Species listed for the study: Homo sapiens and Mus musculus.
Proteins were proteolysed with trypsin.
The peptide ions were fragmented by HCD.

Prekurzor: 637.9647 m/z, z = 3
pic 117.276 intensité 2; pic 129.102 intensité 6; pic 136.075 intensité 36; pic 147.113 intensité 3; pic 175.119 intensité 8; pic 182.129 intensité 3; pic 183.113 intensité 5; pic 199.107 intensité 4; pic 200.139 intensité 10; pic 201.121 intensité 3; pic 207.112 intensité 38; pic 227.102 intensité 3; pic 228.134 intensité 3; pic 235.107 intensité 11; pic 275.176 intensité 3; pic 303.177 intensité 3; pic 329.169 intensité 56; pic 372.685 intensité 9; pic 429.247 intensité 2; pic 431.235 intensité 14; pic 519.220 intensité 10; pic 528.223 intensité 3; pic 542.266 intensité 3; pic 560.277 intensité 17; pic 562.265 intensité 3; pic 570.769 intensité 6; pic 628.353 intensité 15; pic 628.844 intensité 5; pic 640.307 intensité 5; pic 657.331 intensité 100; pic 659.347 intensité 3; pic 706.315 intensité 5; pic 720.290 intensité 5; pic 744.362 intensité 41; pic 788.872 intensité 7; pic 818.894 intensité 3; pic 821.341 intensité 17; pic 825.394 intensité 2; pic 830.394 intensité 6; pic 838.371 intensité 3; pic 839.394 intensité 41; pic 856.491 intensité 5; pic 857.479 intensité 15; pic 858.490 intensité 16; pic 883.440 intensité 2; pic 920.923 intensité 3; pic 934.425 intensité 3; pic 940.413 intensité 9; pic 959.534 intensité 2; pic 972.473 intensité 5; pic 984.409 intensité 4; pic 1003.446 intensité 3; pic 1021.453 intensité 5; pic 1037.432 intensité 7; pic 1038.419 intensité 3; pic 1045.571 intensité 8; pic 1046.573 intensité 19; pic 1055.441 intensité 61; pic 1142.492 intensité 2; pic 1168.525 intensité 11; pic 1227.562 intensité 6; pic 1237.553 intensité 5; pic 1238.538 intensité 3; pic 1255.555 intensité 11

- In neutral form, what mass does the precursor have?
  With 1.00728 as the proton mass, (m/z − 1.00728) × 3 = 1910.872 Da.

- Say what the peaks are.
  y1 175.119, y2 303.177, y3 431.235, y4 560.277, y5 657.331, y5++ 329.169, y6 744.362, y6++ 372.685, y8 972.473, y13++ 788.872, y14++ 839.394, y15++ 920.923, b2 235.107, b7 825.394, b8 940.413, b9 1055.441, b9++ 528.223, b10 1168.525, b11 1255.555, y4-H2O 542.266, y5-NH3 640.307, y14-H2O++ 830.394, b9-H2O 1037.432, b9-NH3 1038.419, b9-H2O++ 519.220, b11-H2O 1237.553, b11-NH3 1238.538, a2 207.112, a11 1227.562, int. LS-H2O 183.113, int. PE-CO 199.107, int. LS 201.121, int. PE 227.102, Y immonium 136.075

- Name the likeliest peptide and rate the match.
  - AYTGREFDDLSPEQQR: confident

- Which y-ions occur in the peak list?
  y1, y2, y3, y4, y5, y6, y8, y13, y14 and y15.

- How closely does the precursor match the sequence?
  Theoretical m/z = 637.9659, thus error = -1.9 ppm.